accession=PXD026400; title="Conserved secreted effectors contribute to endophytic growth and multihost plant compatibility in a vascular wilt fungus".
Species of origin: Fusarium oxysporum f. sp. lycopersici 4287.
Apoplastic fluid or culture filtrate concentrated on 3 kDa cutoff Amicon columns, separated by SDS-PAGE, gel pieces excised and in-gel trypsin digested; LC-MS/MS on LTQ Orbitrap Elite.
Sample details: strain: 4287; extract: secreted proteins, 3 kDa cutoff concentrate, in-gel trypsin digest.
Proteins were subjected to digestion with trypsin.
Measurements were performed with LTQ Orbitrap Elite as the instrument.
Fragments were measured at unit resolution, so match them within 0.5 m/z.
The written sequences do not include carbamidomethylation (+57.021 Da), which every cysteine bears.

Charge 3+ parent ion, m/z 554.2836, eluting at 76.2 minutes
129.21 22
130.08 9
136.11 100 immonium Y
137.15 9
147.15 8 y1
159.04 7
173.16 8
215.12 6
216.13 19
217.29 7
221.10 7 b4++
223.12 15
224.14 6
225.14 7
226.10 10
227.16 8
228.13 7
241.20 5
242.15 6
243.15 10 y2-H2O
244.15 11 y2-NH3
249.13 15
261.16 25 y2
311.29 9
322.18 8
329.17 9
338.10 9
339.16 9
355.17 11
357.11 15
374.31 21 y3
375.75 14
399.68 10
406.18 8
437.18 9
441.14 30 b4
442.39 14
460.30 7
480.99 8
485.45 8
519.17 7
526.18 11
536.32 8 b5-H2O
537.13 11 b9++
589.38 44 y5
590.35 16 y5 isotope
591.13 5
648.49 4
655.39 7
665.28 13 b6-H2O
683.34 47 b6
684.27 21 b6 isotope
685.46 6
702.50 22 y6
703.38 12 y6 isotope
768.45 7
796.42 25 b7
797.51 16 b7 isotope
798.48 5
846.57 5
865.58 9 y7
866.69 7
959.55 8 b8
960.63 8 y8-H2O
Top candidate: MDHGIEIYLSQLNK - 0.99
Elemental formula: C73H117N19O23S | Error: -0.0 ppm | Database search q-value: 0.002 | Protein match: FAD-binding PCMH-type domain-containing protein (FOXG_09791, A0A0J9VE01) | Residues: 116-129 | Protein's organism: Fusarium oxysporum | Measured neutral mass: 1659.829 Da